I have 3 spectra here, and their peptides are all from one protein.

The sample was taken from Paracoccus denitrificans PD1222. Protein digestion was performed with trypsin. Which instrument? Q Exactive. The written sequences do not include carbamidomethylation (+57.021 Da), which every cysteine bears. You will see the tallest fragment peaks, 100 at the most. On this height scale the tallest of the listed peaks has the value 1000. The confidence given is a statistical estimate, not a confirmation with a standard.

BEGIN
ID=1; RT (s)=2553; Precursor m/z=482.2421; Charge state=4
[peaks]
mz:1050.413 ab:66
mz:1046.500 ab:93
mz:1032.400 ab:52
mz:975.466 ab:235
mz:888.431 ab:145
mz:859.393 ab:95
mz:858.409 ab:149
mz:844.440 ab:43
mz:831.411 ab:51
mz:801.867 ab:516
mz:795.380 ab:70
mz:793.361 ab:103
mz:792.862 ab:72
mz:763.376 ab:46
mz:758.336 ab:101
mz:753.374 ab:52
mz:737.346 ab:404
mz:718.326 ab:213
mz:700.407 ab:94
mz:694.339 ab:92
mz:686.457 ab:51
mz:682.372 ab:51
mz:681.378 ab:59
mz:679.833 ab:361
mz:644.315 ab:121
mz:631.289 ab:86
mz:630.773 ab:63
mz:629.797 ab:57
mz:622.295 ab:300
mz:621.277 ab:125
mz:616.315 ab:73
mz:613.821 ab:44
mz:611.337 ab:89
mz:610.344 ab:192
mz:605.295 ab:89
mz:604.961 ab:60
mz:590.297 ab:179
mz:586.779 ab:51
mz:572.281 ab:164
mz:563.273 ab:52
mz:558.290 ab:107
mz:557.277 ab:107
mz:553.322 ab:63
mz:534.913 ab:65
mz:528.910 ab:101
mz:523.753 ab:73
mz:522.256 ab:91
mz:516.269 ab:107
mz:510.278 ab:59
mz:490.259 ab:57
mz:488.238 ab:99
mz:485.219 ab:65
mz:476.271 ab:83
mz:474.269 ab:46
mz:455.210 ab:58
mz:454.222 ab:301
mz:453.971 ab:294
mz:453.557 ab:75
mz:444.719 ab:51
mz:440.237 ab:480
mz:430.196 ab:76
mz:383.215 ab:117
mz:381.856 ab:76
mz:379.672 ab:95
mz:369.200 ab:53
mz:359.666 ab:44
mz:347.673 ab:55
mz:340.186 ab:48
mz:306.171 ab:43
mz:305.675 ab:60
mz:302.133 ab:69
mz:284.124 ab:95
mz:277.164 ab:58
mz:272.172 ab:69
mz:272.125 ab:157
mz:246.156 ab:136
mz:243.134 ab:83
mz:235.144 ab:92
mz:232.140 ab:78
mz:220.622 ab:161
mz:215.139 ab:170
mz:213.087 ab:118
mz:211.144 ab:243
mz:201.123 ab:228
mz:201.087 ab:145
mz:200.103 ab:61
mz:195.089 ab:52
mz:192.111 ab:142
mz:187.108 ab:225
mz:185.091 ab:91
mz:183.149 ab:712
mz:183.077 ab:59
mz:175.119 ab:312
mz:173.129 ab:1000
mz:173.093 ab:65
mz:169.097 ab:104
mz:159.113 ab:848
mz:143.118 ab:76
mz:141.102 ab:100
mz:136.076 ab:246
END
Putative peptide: LPIEDAGDRDYAGLGHAR
Confidence in the match: very strong
Annotated peaks: 136.076 = immonium Y | 175.119 = y1 | 183.149 = a2 | 192.111 = y3(2+) | 211.144 = b2 | 220.622 = y4(2+) | 246.156 = y2 | 277.164 = y5(2+) | 305.675 = y6(2+) | 340.186 = internal PIE | 383.215 = y3 | 440.237 = y4 | 453.557 = y13(3+) | 453.971 = y17(4+) | 454.222 = y17(4+)+i | 455.210 = internal PIED | 534.913 = y15(3+) | 553.322 = y5 | 558.290 = y10(2+) | 604.961 = y17(3+) | 605.295 = y17(3+)+i | 610.344 = y6 | 644.315 = y12(2+) | 679.833 = y13(2+) | 681.378 = y7 | 737.346 = y14(2+) | 792.862 = y15-H2O(2+) | 793.361 = y15-H2O(2+)+i | 801.867 = y15(2+) | 844.440 = y8 | 858.409 = y16(2+)

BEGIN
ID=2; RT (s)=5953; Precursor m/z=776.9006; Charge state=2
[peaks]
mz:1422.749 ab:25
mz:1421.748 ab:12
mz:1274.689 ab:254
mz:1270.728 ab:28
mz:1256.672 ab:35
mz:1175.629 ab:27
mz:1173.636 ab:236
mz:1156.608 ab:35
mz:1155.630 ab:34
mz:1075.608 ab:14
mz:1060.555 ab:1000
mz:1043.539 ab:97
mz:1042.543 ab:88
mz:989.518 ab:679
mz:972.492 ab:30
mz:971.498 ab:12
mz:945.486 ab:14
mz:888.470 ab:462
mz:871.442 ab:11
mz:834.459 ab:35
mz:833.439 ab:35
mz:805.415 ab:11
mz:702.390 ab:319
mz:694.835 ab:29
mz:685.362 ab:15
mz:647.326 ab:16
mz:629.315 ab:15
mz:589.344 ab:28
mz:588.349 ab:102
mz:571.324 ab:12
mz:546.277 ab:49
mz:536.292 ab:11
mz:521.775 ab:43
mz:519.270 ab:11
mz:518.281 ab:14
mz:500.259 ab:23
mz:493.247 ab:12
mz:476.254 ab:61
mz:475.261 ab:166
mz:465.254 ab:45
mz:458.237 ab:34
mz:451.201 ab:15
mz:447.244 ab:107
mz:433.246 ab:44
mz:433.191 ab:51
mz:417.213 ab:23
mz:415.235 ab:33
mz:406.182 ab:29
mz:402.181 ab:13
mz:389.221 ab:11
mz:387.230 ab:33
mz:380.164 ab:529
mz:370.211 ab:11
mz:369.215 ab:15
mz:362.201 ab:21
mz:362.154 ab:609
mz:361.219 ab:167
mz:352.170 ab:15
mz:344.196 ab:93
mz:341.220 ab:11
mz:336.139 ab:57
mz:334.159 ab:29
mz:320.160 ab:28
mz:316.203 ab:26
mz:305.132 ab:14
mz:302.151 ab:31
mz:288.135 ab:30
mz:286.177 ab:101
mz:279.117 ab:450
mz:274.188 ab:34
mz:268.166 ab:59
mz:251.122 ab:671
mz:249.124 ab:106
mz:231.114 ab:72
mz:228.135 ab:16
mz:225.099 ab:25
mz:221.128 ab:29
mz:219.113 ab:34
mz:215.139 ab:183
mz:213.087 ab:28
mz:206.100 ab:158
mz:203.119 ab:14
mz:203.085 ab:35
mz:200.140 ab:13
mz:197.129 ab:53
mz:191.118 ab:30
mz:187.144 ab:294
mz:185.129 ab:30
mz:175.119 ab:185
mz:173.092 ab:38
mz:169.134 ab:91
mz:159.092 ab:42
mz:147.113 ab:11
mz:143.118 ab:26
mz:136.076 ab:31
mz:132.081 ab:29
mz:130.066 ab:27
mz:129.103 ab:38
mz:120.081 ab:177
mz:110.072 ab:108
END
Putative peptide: MFTIATWNINSVR
Confidence in the match: very strong
Annotated peaks: 120.081 = immonium F | 159.092 = immonium W | 173.092 = internal AT | 175.119 = y1 | 185.129 = internal IA | 187.144 = internal TI-CO | 197.129 = internal TI-H2O | 200.140 = internal NI-CO | 215.139 = internal TI | 221.128 = internal FT-CO | 228.135 = internal NI | 231.114 = internal FT-H2O | 249.124 = internal FT | 251.122 = a2 | 268.166 = internal TIA-H2O | 274.188 = y2 | 279.117 = b2 | 286.177 = internal TIA | 288.135 = internal TW | 344.196 = y3-NH3 | 352.170 = a3 | 361.219 = y3 | 362.154 = b3-H2O | 380.164 = b3 | 433.246 = internal FTIA | 458.237 = y4-NH3 | 465.254 = a4 | 475.261 = y4 | 493.247 = b4 | 521.775 = y9-H2O(2+) | 546.277 = b5-H2O | 571.324 = y5-NH3 | 588.349 = y5 | 647.326 = b6-H2O | 685.362 = y6-NH3 | 702.390 = y6 | 871.442 = y7-NH3 | 888.470 = y7 | 971.498 = y8-H2O | 972.492 = y8-NH3 | 989.518 = y8 | 1042.543 = y9-H2O | 1043.539 = y9-H2O+i | 1060.555 = y9 | 1155.630 = y10-H2O | 1156.608 = y10-NH3 | 1173.636 = y10 | 1256.672 = y11-H2O | 1274.689 = y11 | 1421.748 = y12

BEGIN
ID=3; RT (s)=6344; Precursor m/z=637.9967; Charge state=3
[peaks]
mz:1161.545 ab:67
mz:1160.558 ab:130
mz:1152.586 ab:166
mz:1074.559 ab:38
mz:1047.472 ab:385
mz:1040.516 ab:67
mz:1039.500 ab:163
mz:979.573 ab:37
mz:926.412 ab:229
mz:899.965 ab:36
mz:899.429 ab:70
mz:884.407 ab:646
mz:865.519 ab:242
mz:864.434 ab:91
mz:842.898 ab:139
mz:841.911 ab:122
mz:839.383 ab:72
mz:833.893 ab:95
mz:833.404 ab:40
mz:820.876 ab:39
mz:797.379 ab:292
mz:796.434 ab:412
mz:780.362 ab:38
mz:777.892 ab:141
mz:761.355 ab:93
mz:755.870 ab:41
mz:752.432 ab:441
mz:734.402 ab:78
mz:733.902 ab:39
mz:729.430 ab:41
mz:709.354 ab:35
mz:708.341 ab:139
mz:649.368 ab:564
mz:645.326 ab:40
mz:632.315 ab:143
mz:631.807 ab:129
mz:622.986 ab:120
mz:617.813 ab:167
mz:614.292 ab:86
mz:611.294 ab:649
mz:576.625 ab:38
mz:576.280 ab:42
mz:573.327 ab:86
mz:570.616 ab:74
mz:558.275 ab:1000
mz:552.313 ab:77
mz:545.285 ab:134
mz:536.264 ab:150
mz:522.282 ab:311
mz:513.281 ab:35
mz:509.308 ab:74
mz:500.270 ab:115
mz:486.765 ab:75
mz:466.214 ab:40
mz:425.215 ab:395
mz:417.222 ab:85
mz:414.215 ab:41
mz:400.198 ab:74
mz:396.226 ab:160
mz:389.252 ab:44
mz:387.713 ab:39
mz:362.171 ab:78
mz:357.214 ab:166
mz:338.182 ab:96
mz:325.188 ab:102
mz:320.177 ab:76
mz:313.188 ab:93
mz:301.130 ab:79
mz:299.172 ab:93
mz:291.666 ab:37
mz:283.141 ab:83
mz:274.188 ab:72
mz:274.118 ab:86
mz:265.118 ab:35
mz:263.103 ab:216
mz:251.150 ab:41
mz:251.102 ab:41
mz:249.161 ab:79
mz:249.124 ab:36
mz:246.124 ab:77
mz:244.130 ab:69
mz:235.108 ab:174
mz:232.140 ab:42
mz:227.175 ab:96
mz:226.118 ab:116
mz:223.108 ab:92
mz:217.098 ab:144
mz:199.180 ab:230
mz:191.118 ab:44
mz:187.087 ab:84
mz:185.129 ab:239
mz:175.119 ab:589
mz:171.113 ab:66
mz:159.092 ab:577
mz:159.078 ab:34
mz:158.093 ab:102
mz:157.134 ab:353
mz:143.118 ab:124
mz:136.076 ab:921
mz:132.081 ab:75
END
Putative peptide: KDIPQGLLYSWWSYR
Confidence in the match: very strong
Annotated peaks: 136.076 = immonium Y | 158.093 = y1-NH3 | 159.092 = immonium W | 175.119 = y1 | 226.118 = b2-H2O | 244.130 = b2 | 283.141 = internal PQG | 291.666 = b5(2+) | 299.172 = internal QGL | 320.177 = b6(2+) | 338.182 = y2 | 357.214 = b3 | 396.226 = internal IPQG | 425.215 = y3 | 509.308 = internal PQGLL | 611.294 = y4 | 632.315 = prec-NH3(3+) | 752.432 = b7 | 797.379 = y5 | 865.519 = b8 | 884.407 = y6 | 1047.472 = y7 | 1160.558 = y8
Probably co-isolated: FDVVYHLLSMYQNQR, charge 3, m/z 638.32; its peaks: 263.103 = b2 | 362.171 = b3 | 417.222 = y3 | 708.341 = y5 | 839.383 = y6 | 926.412 = y7 | 1039.500 = y8 | 1074.559 = b9 | 1152.586 = y9

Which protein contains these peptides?
Exodeoxyribonuclease III Xth (Pden_2372, A1B4L8).

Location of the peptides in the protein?
MFTIATWNINSVR (1-13), LPIEDAGDRDYAGLGHAR (73-90), KDIPQGLLYSWWSYR (194-208).

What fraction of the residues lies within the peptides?
Coverage 18% (46/261 residues).